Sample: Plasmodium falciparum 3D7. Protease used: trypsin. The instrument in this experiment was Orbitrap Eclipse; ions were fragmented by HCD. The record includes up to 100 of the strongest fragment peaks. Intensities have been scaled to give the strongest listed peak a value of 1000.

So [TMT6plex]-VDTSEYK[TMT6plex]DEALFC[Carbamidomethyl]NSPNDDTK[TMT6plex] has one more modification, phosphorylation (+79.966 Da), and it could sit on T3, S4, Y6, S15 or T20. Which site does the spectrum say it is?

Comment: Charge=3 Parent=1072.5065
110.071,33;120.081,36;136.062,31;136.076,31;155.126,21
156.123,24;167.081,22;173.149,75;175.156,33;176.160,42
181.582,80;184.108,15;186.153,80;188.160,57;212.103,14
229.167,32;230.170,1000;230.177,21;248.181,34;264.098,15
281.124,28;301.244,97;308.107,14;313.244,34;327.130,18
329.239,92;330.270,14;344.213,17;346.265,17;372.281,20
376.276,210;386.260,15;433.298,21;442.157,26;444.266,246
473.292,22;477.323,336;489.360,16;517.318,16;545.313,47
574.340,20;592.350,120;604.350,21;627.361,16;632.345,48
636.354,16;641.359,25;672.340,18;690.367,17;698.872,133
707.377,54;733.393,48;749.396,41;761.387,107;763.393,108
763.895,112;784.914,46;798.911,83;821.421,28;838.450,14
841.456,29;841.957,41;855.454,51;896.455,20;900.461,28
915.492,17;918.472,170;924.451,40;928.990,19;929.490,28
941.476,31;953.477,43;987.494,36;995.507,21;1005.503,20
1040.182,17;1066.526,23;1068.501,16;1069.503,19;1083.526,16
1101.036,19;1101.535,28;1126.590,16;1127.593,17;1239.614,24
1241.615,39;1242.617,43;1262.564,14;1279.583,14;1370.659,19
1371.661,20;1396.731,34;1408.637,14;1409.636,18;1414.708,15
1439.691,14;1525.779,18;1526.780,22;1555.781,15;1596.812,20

Evidence: y2 at 477.323, y3 at 592.350 and y6 at 918.472. Fits S15. Does not fit T20. For b8^2+ at 698.872, b9^2+ at 763.393 and b10^2+ at 798.911, S15 gives a match and placement on Y6 gives none. Localization to S15 is in line with b8^2+ at 698.872, b5 at 761.387 and b9^2+ at 763.393; localization to S4 is not. Result: site S15, [TMT6plex]-VDTSEYK[TMT6plex]DEALFC[Carbamidomethyl]NS[Phospho]PNDDTK[TMT6plex].

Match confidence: very high, 99%
Labelled peaks: 376.28 = y1; 477.32 = y2; 592.35 = y3; 707.38 = y4; 821.42 = y5; 918.47 = y6; 329.24 = b1; 444.27 = b2; 545.31 = b3; 632.35 = b4; 761.39 = b5; 924.45 = b6; 641.36 = b7^2+; 1396.73 = b8; 698.87 = b8^2+; 1525.78 = b9; 763.39 = b9^2+; 1596.81 = b10; 798.91 = b10^2+; 855.45 = b11^2+; 928.99 = b12^2+; 574.34 = y3-H2O; 900.46 = y6-H2O; 987.49 = y7-H3PO4; 1101.54 = y8-H3PO4; 1408.64 = y10-H3PO4; 301.24 = a1; 517.32 = a3; 604.35 = a4; 733.39 = a5; 896.46 = a6; 184.11 = PN-CO internal; 212.10 = PN internal; 308.11 = FC[Carbamidomethyl] internal; 327.13 = PND internal; 442.16 = PNDD internal; 473.29 = K[TMT6plex]D internal; 636.35 = YK[TMT6plex]D internal; 120.08 = imm F; 136.08 = imm Y; 230.17 = whole tag; 763.90 = b9^2+ isotope; 929.49 = b12^2+ isotope; 1409.64 = y10-H3PO4 isotope; 1526.78 = b9 isotope